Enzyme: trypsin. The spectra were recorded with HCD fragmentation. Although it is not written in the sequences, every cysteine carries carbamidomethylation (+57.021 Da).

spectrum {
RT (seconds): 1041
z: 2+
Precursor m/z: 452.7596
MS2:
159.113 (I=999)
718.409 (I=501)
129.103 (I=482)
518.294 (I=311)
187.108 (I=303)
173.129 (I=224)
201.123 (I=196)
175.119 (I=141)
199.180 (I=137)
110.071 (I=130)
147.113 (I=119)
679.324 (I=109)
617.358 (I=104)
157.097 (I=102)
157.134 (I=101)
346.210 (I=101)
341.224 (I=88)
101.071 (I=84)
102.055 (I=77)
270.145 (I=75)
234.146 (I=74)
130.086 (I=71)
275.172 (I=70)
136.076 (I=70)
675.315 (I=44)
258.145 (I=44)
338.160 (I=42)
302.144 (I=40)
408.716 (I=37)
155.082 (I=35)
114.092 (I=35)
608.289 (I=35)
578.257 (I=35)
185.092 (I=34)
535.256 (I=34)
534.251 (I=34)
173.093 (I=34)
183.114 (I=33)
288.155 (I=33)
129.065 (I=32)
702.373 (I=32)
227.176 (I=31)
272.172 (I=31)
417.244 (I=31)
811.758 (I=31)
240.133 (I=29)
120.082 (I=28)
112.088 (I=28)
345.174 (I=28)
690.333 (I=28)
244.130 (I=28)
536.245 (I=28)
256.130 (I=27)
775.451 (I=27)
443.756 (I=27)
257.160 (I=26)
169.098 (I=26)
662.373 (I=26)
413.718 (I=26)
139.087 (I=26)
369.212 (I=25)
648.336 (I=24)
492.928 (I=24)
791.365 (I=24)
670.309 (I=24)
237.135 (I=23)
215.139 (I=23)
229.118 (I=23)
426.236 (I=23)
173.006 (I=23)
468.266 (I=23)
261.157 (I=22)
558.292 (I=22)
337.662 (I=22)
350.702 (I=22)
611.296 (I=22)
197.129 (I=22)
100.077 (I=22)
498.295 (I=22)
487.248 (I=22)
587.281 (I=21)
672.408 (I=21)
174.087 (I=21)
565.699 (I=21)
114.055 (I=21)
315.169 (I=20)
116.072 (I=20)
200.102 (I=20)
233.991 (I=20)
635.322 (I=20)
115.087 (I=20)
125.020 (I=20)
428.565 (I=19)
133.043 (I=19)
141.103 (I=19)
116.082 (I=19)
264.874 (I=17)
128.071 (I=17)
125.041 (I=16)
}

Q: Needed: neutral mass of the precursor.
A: By the relation M = (m/z − 1.00728) × 2, M is 903.505 Da.

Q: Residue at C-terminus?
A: Lysine (K)

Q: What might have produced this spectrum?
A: SVTVTAAQK
ID confidence: high
Competing matches: none found

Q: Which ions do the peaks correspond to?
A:
101.07,imm(Q)
129.10,y1-H2O
130.09,y1-NH3
147.11,y1
155.08,TA-H2O internal
159.11,a2
169.10,b2-H2O
173.09,TA internal
173.13,VT-CO internal
183.11,VT-H2O internal
187.11,b2
200.10,AQ internal
201.12,VT internal
244.13,TAA internal
257.16,y2-H2O
258.15,y2-NH3
270.15,b3-H2O
275.17,y2
288.16,b3
346.21,y3
350.70,y7-H2O²⁺
369.21,b4-H2O
417.24,y4
443.76,parent-H2O²⁺
518.29,y5
617.36,y6
718.41,y7

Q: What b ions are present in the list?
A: b2 and b3.

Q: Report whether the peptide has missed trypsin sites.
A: No site was missed.